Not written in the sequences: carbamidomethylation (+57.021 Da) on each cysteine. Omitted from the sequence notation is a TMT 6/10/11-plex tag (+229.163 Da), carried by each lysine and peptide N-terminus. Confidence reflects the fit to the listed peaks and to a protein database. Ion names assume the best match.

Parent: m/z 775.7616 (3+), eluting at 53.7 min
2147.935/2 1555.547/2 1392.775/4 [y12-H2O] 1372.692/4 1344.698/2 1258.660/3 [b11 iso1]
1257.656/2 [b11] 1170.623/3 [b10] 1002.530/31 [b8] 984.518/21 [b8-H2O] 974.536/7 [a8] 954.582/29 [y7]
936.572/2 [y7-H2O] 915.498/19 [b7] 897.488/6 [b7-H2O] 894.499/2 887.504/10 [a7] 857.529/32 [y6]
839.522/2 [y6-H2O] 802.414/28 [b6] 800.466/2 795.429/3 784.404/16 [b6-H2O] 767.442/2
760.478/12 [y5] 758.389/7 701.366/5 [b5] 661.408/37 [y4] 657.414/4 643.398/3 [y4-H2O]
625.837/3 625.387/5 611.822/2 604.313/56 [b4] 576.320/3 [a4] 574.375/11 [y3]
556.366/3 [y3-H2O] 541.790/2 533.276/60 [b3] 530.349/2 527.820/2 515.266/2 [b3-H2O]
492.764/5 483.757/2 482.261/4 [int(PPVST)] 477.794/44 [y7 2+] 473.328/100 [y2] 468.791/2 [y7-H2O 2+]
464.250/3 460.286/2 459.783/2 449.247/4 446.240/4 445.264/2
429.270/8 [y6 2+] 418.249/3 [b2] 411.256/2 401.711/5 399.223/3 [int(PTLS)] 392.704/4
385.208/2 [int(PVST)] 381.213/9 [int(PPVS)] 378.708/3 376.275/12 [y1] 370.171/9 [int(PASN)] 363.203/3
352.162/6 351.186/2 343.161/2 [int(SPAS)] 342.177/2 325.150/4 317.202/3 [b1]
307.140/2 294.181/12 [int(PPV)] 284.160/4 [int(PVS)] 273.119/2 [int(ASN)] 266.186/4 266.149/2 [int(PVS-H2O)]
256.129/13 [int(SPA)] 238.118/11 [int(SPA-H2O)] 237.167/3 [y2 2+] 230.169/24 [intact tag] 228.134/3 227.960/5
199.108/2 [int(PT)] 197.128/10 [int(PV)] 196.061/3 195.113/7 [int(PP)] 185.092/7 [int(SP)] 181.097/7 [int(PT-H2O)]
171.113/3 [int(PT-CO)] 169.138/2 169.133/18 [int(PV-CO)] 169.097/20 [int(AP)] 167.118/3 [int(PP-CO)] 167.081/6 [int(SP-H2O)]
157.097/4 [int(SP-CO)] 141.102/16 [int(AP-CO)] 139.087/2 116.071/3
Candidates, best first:
* STDAPTLSPASNPPVSTPK, 99%
Formula: C96[13C]8H171N23[15N]2O34 | Precursor error: +0.0 ppm | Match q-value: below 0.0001 | Protein match: Protein ELYS homolog (Elys, Q9VWE6) | Protein positions: 1899-1917 | Species: Drosophila melanogaster | Order not fixed by the main ion series: P9-A10

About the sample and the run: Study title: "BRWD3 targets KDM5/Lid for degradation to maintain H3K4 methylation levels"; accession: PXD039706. Sample origin: Drosophila melanogaster. Protease for the digest: trypsin. MS2 spectra: HCD, acquired on Orbitrap Fusion.